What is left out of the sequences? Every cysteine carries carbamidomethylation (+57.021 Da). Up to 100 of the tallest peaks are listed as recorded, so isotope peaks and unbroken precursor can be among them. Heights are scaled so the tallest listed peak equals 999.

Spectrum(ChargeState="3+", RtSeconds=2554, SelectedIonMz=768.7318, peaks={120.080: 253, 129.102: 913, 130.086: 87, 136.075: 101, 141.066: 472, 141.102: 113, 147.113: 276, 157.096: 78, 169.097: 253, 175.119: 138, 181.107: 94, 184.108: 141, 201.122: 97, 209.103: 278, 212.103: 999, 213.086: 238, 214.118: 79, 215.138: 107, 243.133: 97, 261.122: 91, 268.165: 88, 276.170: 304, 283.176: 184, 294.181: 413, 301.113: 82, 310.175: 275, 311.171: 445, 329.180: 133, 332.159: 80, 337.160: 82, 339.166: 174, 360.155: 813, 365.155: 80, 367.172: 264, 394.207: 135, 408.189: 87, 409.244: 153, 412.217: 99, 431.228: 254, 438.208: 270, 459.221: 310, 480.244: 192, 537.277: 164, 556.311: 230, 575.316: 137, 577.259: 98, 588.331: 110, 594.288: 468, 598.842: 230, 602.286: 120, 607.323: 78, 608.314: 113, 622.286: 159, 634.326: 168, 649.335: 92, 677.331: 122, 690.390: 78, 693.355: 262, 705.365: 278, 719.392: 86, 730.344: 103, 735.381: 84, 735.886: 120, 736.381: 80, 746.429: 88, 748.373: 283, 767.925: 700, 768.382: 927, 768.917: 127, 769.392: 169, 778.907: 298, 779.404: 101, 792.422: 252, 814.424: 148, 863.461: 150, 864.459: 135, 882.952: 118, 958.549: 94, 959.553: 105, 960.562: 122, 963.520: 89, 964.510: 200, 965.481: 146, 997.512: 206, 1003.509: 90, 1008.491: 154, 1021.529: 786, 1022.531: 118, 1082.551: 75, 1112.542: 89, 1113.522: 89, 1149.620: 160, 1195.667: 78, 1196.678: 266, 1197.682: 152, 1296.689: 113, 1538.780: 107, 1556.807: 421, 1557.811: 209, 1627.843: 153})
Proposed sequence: (+43.01)-PAVTQHAPYFKGTAVVNGEFK
Estimated probability: 0.99
Modifications: carbamylation on the N-terminus | Observed mass: 2303.174 Da | Residues the ladder does not order: P8-Y9, G18-E19
Peak annotations: 147.11 = y1 | 294.18 = y2 | 480.24 = y4 | 594.29 = y5 | 693.36 = y6 | 792.42 = y7 | 863.46 = y8 | 964.51 = y9 | 1021.53 = y10 | 1149.62 = y11 | 575.32 = y11 2+ | 1296.69 = y12 | 1556.81 = y14 | 778.91 = y14 2+ | 1627.84 = y15 | 814.42 = y15 2+ | 882.95 = y16 2+ | 997.51 = y18 2+ | 1082.55 = y20 2+ | 141.07 = b1 | 212.10 = b2 | 311.17 = b3 | 412.22 = b4 | 677.33 = b6 | 339.17 = b6 2+ | 748.37 = b7 | 1008.49 = b9 | 129.10 = y1-H2O | 130.09 = y1-NH3 | 276.17 = y2-H2O | 577.26 = y5-NH3 | 1003.51 = y10-H2O | 1538.78 = y14-H2O | 394.21 = b4-H2O | 184.11 = a2 | 283.18 = a3 | 141.10 = internal AP-CO | 169.10 = internal AP | 181.11 = internal HA-CO | 201.12 = internal VT | 209.10 = internal HA | 214.12 = internal VN | 261.12 = internal PY | 301.11 = internal NGE | 329.18 = internal VTQ | 332.16 = internal APY | 337.16 = internal QHA | 367.17 = internal TQH | 408.19 = internal PYF | 438.21 = internal TQHA | 120.08 = imm(F) | 136.08 = imm(Y) | 779.40 = y14 2+ isotope | 864.46 = y8 isotope | 1022.53 = y10 isotope | 1557.81 = y14 isotope

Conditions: This sample is of Homo sapiens origin. Sample conditions: clinical group: histologically normal; time: fetal; material: testis; extract: basic reversed-phase peptide fractionation; method: basic reversed-phase fractionation, LTQ Orbitrap Elite; fraction: 29. Spectra were acquired by HCD fragmentation.